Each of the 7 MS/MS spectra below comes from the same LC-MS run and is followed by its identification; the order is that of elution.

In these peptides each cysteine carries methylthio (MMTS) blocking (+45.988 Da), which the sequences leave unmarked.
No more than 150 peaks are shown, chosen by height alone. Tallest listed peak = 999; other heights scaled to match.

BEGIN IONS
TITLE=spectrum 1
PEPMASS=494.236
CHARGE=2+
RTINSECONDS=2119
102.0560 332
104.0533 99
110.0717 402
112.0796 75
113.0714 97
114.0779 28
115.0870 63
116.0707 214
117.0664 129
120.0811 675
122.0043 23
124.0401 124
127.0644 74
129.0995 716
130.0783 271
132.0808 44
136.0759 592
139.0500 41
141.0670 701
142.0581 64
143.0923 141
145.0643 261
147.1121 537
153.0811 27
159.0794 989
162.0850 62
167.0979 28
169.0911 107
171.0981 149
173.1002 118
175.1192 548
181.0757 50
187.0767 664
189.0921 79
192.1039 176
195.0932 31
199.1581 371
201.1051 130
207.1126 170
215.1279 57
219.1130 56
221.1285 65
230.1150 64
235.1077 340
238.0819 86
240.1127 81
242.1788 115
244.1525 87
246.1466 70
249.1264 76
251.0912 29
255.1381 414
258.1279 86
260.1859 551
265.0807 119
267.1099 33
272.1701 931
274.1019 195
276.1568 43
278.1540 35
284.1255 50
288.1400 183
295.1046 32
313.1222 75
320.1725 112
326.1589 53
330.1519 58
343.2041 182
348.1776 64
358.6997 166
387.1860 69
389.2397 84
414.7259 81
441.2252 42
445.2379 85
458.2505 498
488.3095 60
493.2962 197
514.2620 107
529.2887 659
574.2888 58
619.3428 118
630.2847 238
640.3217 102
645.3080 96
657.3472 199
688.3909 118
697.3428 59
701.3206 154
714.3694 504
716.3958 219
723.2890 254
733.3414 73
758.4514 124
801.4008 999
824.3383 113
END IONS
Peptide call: GESGQAWPR
Confidence: 99%
Could also be: none found
Annotated peaks: 102.0560 is imm. E | 175.1192 is y1 | 272.1701 is y2 | 274.1019 is b3 | 441.2252 is y3-NH3 | 458.2505 is y3 | 529.2887 is y4 | 640.3217 is y5-NH3 | 657.3472 is y5 | 697.3428 is y6-NH3 | 714.3694 is y6 | 801.4008 is y7

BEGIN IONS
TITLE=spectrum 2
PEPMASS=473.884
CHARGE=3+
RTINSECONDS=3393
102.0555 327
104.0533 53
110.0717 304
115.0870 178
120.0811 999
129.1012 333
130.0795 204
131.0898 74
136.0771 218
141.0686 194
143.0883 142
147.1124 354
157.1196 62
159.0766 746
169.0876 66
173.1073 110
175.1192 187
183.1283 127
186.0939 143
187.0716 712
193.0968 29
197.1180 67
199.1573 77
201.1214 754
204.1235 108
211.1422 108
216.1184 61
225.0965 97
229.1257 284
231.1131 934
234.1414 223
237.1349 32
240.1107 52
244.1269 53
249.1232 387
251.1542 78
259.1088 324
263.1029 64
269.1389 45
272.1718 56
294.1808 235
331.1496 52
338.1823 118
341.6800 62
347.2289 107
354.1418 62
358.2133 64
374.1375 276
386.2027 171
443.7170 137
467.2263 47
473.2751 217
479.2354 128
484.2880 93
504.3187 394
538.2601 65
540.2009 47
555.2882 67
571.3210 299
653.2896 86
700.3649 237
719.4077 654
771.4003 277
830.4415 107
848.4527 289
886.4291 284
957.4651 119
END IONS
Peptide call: EFDAADAESHLSK
Confidence: 99%
Could also be: none found
Annotated peaks: 102.0555 is a1 | 110.0717 is imm. H | 120.0811 is imm. F | 129.1012 is y1-H2O | 147.1124 is y1 | 234.1414 is y2 | 249.1232 is a2 | 259.1088 is b2-H2O | 338.1823 is internal SHL | 341.6800 is y6-H2O^2+ | 347.2289 is y3 | 354.1418 is internal ESH | 374.1375 is b3-H2O | 386.2027 is y7^2+ | 443.7170 is y8^2+ | 467.2263 is internal ESHL | 479.2354 is y9^2+ | 484.2880 is y4 | 571.3210 is y5 | 700.3649 is y6 | 771.4003 is y7 | 886.4291 is y8 | 957.4651 is y9

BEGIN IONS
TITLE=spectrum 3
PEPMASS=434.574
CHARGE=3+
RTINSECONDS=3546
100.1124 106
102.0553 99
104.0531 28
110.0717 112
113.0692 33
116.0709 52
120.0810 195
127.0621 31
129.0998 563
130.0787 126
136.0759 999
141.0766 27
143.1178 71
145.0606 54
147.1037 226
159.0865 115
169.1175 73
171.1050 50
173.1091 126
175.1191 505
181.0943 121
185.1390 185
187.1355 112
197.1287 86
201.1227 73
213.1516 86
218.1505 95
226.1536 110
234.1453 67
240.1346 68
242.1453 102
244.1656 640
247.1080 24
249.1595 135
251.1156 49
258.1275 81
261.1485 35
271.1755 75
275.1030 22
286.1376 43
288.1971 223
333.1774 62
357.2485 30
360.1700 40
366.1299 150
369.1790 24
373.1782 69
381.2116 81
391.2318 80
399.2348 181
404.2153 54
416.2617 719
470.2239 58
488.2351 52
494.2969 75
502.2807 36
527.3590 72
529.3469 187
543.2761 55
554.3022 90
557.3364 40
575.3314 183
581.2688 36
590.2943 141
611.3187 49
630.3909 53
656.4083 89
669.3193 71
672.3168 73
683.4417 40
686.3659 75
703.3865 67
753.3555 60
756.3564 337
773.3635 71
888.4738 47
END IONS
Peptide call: DGIKEETIQLR
Confidence: 99%
Could also be: none found
Annotated peaks: 102.0553 is imm. E | 145.0606 is a2 | 175.1191 is y1 | 271.1755 is y2-NH3 | 286.1376 is b3 | 399.2348 is y3-NH3 | 416.2617 is y3 | 488.2351 is internal KEET | 529.3469 is y4 | 543.2761 is b5 | 630.3909 is y5 | 672.3168 is b6 | 773.3635 is b7 | 888.4738 is y7

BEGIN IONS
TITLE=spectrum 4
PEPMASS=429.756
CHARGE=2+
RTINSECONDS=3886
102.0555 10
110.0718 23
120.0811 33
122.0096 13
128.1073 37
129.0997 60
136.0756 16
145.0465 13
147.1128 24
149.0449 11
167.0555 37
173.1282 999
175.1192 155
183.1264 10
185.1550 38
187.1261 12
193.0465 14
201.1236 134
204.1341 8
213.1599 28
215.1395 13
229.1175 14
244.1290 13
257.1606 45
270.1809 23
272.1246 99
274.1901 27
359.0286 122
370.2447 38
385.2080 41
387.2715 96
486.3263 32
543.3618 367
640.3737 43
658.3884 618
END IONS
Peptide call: SLDGVLVR
Confidence: 99%
Could also be: none found
Annotated peaks: 173.1282 is a2 | 175.1192 is y1 | 201.1236 is b2 | 213.1599 is internal VL | 229.1175 is internal LD | 257.1606 is y2-NH3 | 270.1809 is internal GVL | 272.1246 is internal DGV | 274.1901 is y2 | 370.2447 is y3-NH3 | 385.2080 is internal LDGV | 387.2715 is y3 | 543.3618 is y5 | 640.3737 is y6-H2O | 658.3884 is y6

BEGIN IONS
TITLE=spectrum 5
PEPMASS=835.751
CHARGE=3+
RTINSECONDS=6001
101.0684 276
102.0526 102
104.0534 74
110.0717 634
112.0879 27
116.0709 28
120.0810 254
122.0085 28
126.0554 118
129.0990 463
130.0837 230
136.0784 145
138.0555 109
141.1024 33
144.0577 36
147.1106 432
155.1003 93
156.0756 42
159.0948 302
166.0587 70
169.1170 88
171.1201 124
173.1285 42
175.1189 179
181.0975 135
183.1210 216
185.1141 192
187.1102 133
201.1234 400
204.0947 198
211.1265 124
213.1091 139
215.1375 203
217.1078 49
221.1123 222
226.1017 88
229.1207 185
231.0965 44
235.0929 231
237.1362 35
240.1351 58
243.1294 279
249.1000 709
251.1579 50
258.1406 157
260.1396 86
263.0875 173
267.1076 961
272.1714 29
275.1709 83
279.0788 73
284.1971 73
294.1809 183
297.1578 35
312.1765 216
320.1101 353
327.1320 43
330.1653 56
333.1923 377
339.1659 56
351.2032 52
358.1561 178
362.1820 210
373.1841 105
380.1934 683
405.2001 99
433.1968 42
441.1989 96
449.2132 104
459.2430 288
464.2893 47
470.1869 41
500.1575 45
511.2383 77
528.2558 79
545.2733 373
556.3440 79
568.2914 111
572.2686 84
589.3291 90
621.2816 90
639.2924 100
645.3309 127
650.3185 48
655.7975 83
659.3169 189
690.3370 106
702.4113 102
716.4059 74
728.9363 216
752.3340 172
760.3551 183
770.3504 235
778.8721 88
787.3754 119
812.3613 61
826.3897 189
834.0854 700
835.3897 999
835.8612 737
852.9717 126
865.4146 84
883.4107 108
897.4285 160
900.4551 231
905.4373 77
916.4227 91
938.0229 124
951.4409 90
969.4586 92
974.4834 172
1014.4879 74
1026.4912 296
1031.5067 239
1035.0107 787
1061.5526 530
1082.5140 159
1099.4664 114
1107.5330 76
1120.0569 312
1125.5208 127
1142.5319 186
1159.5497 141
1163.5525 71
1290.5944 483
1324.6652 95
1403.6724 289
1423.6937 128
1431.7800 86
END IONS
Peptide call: EVTEVHQQMVEIENHLQSVQK
Confidence: 99%
Could also be: none found
Annotated peaks: 102.0526 is a1 | 104.0534 is imm. M | 110.0717 is imm. H | 130.0837 is y1-NH3 | 147.1106 is y1 | 201.1234 is a2 | 229.1207 is b2 | 258.1406 is y2-NH3 | 275.1709 is y2 | 330.1653 is b3 | 339.1659 is b6-H2O^2+ | 441.1989 is b4-H2O | 589.3291 is y5 | 655.7975 is b11^2+ | 702.4113 is y6 | 897.4285 is y15-NH3^2+ | 951.4409 is b8 | 974.4834 is y16^2+ | 1014.4879 is b17-NH3^2+ | 1082.5140 is b9 | 1107.5330 is b19-NH3^2+ | 1163.5525 is b10-H2O | 1324.6652 is y11 | 1423.6937 is b12

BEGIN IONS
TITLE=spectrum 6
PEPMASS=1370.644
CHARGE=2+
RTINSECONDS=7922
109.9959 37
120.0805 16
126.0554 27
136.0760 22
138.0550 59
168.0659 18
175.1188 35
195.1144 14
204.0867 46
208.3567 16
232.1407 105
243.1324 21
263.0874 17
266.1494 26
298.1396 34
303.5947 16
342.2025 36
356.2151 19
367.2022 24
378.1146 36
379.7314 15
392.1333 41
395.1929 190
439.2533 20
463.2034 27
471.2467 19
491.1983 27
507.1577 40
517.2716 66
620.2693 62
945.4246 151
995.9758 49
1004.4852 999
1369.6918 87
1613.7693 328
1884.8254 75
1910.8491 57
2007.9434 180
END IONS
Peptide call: LLDCLEPPAEPGVSTNLPESDAVDGR
Confidence: 90%
Could also be: none found
Annotated peaks: 175.1188 is y1 | 195.1144 is internal PP | 232.1407 is y2 | 243.1324 is internal LE | 263.0874 is internal CL | 266.1494 is internal PPA | 298.1396 is internal PAE | 342.2025 is b3 | 378.1146 is internal LDC | 392.1333 is internal CLE | 395.1929 is internal EPPA | 463.2034 is a4 | 491.1983 is b4 | 507.1577 is internal DCLE | 517.2716 is y5 | 945.4246 is y9 | 995.9758 is y20-NH3^2+ | 1004.4852 is y20^2+ | 1613.7693 is y16 | 2007.9434 is y20

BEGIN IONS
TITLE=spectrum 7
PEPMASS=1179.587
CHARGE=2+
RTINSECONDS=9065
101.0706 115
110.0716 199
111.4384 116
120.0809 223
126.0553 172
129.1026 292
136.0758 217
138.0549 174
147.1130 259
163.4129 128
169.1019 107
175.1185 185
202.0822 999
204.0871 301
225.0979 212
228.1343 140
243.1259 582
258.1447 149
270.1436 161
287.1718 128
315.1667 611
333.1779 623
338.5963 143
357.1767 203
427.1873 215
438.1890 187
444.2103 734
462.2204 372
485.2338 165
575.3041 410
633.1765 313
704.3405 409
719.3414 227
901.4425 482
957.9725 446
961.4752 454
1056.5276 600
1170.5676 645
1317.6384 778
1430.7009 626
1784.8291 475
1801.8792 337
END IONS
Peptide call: SNLELNQEIENLEKELEGEK
Confidence: 99%
Could also be: none found
Annotated peaks: 101.0706 is imm. Q | 129.1026 is y1-H2O | 147.1130 is y1 | 202.0822 is b2 | 228.1343 is internal NL | 258.1447 is y2-H2O | 287.1718 is a3 | 315.1667 is b3 | 333.1779 is y3 | 357.1767 is internal NLE | 427.1873 is b4-NH3 | 444.2103 is b4 | 462.2204 is y4 | 485.2338 is internal ELNQ | 575.3041 is y5 | 704.3405 is y6 | 901.4425 is y15^2+ | 957.9725 is y16^2+ | 961.4752 is y8 | 1170.5676 is b10 | 1317.6384 is y11 | 1784.8291 is y15-NH3 | 1801.8792 is y15

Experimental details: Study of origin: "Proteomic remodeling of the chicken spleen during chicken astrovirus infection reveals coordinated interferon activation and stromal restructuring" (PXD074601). Organism(s): Gallus gallus. Sample conditions: strain: specific-pathogen-free White Leghorn; material: spleen; time: 4 days post-infection. The digestion used trypsin. The measurements were made on Q Exactive.